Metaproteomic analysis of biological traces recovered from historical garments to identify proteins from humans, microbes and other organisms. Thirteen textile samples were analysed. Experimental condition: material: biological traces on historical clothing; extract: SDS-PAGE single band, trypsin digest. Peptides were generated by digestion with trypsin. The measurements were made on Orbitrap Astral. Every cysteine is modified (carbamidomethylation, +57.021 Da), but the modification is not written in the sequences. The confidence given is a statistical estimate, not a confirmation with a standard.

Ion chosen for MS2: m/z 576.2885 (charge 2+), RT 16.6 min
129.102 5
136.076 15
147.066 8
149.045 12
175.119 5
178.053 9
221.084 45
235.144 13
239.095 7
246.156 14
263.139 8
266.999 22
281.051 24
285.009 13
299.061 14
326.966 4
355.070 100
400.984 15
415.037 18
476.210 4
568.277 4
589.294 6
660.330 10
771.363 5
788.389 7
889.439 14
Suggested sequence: VYTQALDDAR
Chance of being right: 99%
PTMs: none; Theoretical neutral mass: 1150.5619 Da; Precursor error: +0.5 ppm; Share of listed intensity explained: 25%; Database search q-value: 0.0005
Annotated peaks: {"136.076": "imm. Y", "175.119": "y1", "235.144": "a2", "246.156": "y2", "263.139": "b2", "476.210": "y4", "589.294": "y5", "660.330": "y6", "771.363": "y7-17", "788.389": "y7", "889.439": "y8"}